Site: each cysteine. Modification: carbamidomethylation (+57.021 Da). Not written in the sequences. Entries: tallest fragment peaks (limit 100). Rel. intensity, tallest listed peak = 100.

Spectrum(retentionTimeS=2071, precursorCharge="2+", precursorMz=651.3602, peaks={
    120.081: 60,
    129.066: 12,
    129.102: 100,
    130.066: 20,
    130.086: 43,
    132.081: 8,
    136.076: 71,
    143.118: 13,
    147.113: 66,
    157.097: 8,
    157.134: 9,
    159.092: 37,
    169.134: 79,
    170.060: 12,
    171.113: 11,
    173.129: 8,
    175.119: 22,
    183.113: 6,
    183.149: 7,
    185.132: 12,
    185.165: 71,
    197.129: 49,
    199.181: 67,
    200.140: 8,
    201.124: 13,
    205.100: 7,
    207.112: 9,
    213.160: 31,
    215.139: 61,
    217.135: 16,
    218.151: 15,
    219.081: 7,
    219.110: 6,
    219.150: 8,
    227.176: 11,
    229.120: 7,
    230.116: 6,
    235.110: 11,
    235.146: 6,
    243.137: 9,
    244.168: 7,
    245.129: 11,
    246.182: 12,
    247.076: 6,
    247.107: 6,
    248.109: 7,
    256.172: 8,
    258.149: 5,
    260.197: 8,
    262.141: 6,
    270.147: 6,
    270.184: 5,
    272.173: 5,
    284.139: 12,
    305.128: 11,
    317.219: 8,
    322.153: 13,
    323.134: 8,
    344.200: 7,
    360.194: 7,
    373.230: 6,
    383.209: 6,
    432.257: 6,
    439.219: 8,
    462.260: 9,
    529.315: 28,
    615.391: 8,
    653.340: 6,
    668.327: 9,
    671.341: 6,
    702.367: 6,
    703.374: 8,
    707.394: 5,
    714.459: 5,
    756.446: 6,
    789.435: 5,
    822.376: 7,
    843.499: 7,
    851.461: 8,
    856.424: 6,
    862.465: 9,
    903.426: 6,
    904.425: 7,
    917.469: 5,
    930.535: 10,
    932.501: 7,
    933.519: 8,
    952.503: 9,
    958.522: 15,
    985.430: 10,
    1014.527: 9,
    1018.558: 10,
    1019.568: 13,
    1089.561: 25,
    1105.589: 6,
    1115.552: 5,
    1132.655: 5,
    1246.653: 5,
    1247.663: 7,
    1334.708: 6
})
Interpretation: IVMDEVNQILK (confident, 99%)
Molecular formula: C57H100N14O18S | Mass error: -0.2 ppm | Backbone bonds with an ion: 7 of 10 | Neutral mass: 1300.706 Da
Explained peaks: y(1)-H2O 129.102 | y(1)-NH3 130.086 | y(1) 147.113 | a(2) 185.165 | b(2) 213.160 | y(2) 260.197 | b(3) 344.200 | y(5) 615.391 | y(6) 714.459 | y(7) 843.499 | y(8) 958.522 | y(9) 1089.561

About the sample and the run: Digestion of the proteins employed trypsin. Fragment spectra were generated by HCD and measured on Q Exactive HF.